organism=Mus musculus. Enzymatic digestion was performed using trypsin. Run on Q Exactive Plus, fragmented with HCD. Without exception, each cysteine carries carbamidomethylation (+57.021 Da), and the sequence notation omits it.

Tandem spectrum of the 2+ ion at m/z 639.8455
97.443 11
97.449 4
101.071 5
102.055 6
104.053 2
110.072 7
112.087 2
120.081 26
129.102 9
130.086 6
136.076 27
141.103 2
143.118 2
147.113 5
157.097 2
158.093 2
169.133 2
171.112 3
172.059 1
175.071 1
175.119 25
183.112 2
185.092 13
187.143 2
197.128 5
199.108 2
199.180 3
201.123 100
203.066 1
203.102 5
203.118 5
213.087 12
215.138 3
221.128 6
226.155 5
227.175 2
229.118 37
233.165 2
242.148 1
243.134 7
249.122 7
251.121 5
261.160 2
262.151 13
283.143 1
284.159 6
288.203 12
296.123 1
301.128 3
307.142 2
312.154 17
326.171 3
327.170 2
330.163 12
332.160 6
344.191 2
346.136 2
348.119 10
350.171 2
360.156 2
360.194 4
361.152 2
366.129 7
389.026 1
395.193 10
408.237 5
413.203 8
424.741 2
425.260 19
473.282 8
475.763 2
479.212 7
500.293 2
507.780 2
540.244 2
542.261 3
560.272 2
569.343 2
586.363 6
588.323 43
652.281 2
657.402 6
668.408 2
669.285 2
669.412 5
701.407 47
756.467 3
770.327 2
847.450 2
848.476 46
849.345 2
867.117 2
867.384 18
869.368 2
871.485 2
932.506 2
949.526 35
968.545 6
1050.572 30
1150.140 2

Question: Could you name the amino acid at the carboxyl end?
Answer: Residue: arginine (R).

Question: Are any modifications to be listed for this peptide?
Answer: The answer is no.

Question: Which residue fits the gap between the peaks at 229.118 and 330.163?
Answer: With a residue mass of 101.048, threonine (T) matches the gap of 101.045.

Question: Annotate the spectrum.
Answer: 175.119 -> y1 +R, 288.203 -> y2 +L, 425.260 -> y3 +H, 588.323 -> y4 +Y, 701.407 -> y5 +L, 848.476 -> y6 +F, 424.741 -> y6²⁺, 949.526 -> y7 +T, 1050.572 -> y8 +T, 229.118 -> b2 +DL, 330.163 -> b3 +T, 158.093 -> y1-NH3, 408.237 -> y3-NH3, 932.506 -> y7-NH3, 312.154 -> b3-H2O, 413.203 -> b4-H2O, 560.272 -> b5-H2O, 201.123 -> a2, 185.092 -> internal-TT-H2O, 187.143 -> internal-LT-CO, 197.128 -> internal-LT-H2O, 203.102 -> internal-TT, 215.138 -> internal-LT, 221.128 -> internal-TF-CO, 233.165 -> internal-FL-CO, 249.122 -> internal-TF, 261.160 -> internal-FL, 301.128 -> internal-YH, 332.160 -> internal-TTF-H2O, 350.171 -> internal-TTF, 110.072 -> imm H, 112.087 -> imm R-NH3, 120.081 -> imm F, 136.076 -> imm Y

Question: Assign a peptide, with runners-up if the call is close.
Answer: DLTTFLYHLR 0.99

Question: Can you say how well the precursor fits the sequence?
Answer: Theoretical m/z = 639.8457, thus error = -0.3 ppm.